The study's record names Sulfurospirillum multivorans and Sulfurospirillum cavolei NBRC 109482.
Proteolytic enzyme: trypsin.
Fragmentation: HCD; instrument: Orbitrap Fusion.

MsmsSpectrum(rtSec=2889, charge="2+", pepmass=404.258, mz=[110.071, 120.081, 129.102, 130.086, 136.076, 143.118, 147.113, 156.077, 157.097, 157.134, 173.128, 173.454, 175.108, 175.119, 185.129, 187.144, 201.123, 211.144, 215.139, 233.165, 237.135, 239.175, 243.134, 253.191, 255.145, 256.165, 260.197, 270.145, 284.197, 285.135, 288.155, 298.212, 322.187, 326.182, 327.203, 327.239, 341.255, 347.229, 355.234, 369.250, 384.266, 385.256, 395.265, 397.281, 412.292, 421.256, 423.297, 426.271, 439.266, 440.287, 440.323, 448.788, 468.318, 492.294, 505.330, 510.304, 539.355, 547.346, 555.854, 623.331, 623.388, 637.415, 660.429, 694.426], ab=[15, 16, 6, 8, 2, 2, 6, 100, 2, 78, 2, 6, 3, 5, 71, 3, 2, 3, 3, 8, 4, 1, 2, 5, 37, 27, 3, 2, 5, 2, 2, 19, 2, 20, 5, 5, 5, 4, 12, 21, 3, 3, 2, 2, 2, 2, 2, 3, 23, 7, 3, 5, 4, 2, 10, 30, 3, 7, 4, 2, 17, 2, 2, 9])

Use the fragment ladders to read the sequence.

The precursor appears at m/z 404.258 with charge 2+; its neutral mass is 806.501 Da.

Beginning at water plus a proton (19.018), read the y ions from the C-terminus:
y1 156.077: +137.059 = H
y2 255.145: +99.068 = V
y3 326.182: +71.037 = A
y4 439.266: +113.084 = L/I
y5 510.304: +71.038 = A
y6 623.388: +113.084 = L/I
y7 694.426: +71.038 = A
End of the y ladder to MH+: 113.08 = L/I

Reading from the N-terminal end, the b series starts at a proton (1.007):
b2 185.129: +184.122 = a gap consistent with A + L/I
b3 298.212: +113.083 = L/I
b4 369.250: +71.038 = A

Result: LALALAVH, 806.501 Da (calculated). Telling L from I takes more than these masses.

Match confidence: very strong, 99%
Fragment assignments:
- 110.071: imm. H
- 156.077: y_1
- 157.134: a_2
- 185.129: b_2
- 237.135: y_2-H2O
- 255.145: y_2
- 256.165: internal ALA
- 284.197: internal LAV
- 298.212: b_3
- 326.182: y_3
- 341.255: a_4
- 355.234: internal ALAV
- 369.250: b_4
- 421.256: y_4-H2O
- 439.266: y_4
- 510.304: y_5
- 623.388: y_6
- 694.426: y_7